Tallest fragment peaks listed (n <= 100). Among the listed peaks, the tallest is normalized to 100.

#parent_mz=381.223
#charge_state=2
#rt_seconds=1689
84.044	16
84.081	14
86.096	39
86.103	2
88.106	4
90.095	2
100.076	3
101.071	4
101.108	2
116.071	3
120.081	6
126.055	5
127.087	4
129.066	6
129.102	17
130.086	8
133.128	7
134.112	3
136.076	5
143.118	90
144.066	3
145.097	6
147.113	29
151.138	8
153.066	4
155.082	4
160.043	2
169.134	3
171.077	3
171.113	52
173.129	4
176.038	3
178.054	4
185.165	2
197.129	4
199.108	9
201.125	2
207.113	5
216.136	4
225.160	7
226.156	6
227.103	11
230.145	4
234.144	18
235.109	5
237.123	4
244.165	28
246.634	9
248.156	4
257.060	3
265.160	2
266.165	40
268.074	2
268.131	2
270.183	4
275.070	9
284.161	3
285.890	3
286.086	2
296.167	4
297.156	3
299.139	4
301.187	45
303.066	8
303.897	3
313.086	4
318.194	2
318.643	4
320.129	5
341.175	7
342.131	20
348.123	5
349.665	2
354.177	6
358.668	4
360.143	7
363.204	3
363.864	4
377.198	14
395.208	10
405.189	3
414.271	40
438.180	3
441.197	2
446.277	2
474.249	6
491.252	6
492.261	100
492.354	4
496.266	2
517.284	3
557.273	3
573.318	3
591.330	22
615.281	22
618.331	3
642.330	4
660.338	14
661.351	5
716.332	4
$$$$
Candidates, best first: {"GLVPEDK(+4.03)": "confident, 98%"}
Modified residues: a SILAC label on K7 | Formula: C33H52[2H]4N8O12 | Monoisotopic mass: 760.4269 Da | Intensity explained: 49% | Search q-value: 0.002 | Protein's organism: Homo sapiens | Residues whose order the peaks leave open: G1-L2
Assigned peaks:
| m/z | ion |
|---|---|
| 151.14 | y1 |
| 266.17 | y2 |
| 395.21 | y3 |
| 492.26 | y4 |
| 246.63 | y4++ |
| 591.33 | y5 |
| 296.17 | y5++ |
| 171.11 | b2 |
| 270.18 | b3 |
| 133.13 | y1-H2O |
| 134.11 | y1-NH3 |
| 248.16 | y2-H2O |
| 377.20 | y3-H2O |
| 474.25 | y4-H2O |
| 573.32 | y5-H2O |
| 143.12 | a2 |
| 169.13 | internal-VP-CO |
| 197.13 | internal-VP |
| 199.11 | internal-PE-CO |
| 227.10 | internal-PE |
| 342.13 | internal-PED |
| 441.20 | internal-VPED |
| 84.04 | immonium E-H2O |
| 86.10 | immonium L/I |

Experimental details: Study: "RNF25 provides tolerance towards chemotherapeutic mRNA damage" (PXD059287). Species of origin: Homo sapiens. Recorded for this sample: strain: HAP1; material: cells; dose: 5 µM; time: 4 hours; extract: diGly (ubiquitin remnant) peptide enrichment. Cleaved with trypsin. Tandem mass spectra were obtained on Q Exactive Plus by means of HCD fragmentation.